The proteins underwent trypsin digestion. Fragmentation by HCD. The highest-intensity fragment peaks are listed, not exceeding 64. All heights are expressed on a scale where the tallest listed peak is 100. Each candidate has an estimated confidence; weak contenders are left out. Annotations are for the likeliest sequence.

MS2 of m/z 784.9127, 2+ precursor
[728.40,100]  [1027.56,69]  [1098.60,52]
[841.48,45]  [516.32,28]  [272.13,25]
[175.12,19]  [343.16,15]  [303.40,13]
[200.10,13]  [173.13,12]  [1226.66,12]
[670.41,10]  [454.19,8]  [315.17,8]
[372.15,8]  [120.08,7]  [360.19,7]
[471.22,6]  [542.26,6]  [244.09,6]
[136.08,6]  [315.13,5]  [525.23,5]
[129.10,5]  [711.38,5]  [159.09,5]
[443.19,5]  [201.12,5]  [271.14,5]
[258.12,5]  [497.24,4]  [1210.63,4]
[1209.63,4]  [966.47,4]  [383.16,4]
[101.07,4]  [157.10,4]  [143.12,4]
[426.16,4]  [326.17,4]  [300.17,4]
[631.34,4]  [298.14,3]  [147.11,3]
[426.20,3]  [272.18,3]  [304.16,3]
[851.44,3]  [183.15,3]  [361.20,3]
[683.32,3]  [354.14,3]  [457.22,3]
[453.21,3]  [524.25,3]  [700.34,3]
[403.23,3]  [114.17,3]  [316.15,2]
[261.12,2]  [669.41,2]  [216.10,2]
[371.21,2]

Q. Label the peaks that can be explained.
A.
101.07 → Q immonium
129.10 → a2
157.10 → b2
159.09 → W immonium
175.12 → y1
200.10 → internal AQ
244.09 → internal GDA
258.12 → internal AW
271.14 → internal AQA
272.13 → b3
272.18 → internal WI-CO
300.17 → internal WI
304.16 → y2
315.13 → internal DAQ
315.17 → a4
326.17 → internal IPD
343.16 → b4
371.21 → internal AWI
372.15 → internal GDAQ
403.23 → y3
453.21 → b5-H2O
454.19 → b5-NH3
457.22 → internal AQAW
471.22 → b5
516.32 → y4
524.25 → b6-H2O
525.23 → b6-NH3
542.26 → b6
631.34 → y5
711.38 → y6-NH3
728.40 → y6
841.48 → y7
1027.56 → y8
1098.60 → y9
1209.63 → y10-NH3
1210.63 → y10-NH3 13C
1226.66 → y10

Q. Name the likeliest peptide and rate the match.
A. VGDAQAWIPDLVER - 99%

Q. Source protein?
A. Probable methylmalonate-semialdehyde/malonate-semialdehyde dehydrogenase [acylating], mitochondrial (CG17896, Q7KW39), residues 312 to 325 (shared; other genes: 2).

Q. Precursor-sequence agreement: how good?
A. m/z (calc) = 784.9070; error = +7.3 ppm.